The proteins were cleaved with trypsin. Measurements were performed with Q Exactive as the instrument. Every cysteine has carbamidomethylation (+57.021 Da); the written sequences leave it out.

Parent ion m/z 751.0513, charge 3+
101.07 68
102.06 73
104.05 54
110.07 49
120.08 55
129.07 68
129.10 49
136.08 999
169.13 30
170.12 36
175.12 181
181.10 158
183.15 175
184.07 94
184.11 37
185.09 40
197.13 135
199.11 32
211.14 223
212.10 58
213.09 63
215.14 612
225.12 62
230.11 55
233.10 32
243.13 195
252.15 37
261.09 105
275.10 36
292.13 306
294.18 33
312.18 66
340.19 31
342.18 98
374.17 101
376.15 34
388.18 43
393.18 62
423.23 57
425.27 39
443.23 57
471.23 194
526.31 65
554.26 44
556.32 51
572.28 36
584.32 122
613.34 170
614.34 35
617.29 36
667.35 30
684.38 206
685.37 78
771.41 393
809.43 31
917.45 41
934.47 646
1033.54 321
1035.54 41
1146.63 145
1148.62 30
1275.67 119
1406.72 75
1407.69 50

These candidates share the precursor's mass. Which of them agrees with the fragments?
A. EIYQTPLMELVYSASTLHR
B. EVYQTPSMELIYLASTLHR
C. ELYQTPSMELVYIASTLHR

Candidate A, EIYQTPLMELVYSASTLHR. b and y ions matched: 13 for A, 6 for B and 7 for C.

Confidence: very high
Fragment ions: 101.07 Q immonium | 102.06 a1 | 104.05 M immonium | 110.07 H immonium | 136.08 Y immonium | 175.12 y1 | 181.10 internal-TP-H2O | 183.15 internal-PL-CO | 199.11 internal-TP | 211.14 internal-PL | 212.10 internal-QT-H2O | 215.14 a2 | 225.12 b2-H2O | 230.11 internal-QT | 233.10 internal-ME-CO | 243.13 b2 | 261.09 internal-ME | 292.13 internal-YQ | 312.18 y2 | 342.18 internal-PLM | 374.17 internal-LME | 388.18 b3-H2O | 393.18 internal-YQT | 425.27 y3 | 443.23 internal-TPLM | 471.23 internal-PLME | 526.31 y4 | 584.32 internal-PLMEL | 613.34 y5 | 617.29 b5-H2O | 667.35 y6-NH3 | 684.38 y6 | 771.41 y7 | 917.45 y8-NH3 | 934.47 y8 | 1033.54 y9 | 1146.63 y10 | 1275.67 y11 | 1406.72 y12